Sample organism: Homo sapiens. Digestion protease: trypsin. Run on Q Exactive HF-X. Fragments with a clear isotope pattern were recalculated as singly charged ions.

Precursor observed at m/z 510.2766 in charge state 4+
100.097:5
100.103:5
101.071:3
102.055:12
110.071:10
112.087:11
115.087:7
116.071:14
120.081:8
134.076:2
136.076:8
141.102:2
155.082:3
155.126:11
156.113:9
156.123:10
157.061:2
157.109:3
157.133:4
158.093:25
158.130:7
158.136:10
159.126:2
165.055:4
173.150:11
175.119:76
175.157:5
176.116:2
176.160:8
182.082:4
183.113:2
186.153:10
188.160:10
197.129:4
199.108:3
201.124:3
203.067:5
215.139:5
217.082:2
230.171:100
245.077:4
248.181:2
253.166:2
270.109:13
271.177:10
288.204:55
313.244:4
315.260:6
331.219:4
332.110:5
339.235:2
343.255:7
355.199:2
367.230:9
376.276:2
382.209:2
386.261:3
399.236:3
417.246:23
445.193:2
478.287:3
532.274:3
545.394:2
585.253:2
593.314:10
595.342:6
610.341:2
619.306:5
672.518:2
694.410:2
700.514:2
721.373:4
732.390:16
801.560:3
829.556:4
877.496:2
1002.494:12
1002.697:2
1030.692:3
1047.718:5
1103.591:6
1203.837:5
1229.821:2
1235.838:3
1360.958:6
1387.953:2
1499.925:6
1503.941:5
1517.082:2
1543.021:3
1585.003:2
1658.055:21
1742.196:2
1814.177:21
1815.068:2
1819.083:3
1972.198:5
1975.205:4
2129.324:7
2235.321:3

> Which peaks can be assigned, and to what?
ion	m/z
y(1) +R	175.119
y(5)	877.496
y(7) +PE	1103.591
b(1) +(+229.16)-T	331.219
b(2) +F	478.287
b(3) +D	593.314
b(4) +Q	721.373
y(1)-H2O	157.109
y(1)-NH3	158.093
imm Q	101.071
imm E	102.055
imm R-NH3	112.087
imm F	120.081
tag ion	230.171

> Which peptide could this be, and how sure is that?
{"(+229.16)-TFDQLTPEESK(+229.16)ER": "99%"}

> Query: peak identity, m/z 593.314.
The ion b(3) gives the peak at m/z 593.314; it corresponds to the first 3 residues (TFD), charge 1+.

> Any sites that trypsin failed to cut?
The chain stayed uncut after K11, which makes 1.

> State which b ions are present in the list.
b1, b2, b3 and b4.